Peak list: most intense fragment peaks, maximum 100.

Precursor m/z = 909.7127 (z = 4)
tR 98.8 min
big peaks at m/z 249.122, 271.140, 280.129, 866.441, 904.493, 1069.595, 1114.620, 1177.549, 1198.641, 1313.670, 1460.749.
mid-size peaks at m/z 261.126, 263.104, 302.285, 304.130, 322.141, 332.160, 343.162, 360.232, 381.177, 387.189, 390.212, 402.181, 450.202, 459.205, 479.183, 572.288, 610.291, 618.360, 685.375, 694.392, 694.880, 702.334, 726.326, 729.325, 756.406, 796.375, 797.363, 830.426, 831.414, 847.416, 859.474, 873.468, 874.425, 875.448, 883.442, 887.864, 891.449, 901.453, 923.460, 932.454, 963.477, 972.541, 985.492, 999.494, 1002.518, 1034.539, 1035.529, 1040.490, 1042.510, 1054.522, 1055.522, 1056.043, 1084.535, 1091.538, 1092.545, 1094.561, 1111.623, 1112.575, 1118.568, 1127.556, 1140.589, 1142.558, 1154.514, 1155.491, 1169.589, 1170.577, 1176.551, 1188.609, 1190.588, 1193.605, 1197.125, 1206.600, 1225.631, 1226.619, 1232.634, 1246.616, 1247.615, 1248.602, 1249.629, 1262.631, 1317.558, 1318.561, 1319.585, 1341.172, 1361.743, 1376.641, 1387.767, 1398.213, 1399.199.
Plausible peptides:
  AAQMGILALM(ox)VHEELNNKPYVINDLLGAGYTFN (0.85)
Formula: C163H255N41O49S2
Theoretical neutral mass: 3634.8164 Da
Error: +1.5 ppm
Measured neutral mass: 3634.822 Da
Residues the ladder does not order: A1-Q3, L9-D24, G27-Y30, F32-N33
Fragment annotation: 263.104 (y2-17), 271.140 (b3), 280.129 (y2), 381.177 (y3), 402.181 (b4), 459.205 (b5), 572.288 (b6), 685.375 (b7), 729.325 (y7), 756.406 (b8), 999.494 (b10-17), 1341.172 (b24^2)

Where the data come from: Organism of origin: Ectocarpus siliculosus. Sample details: strain: Ec32; material: histones from isolated nuclei; extract: acid-extracted histones, SDS-PAGE gel band, protease digest. The digestion used trypsin. MS/MS on Q Exactive HF-X, fragmentation by HCD.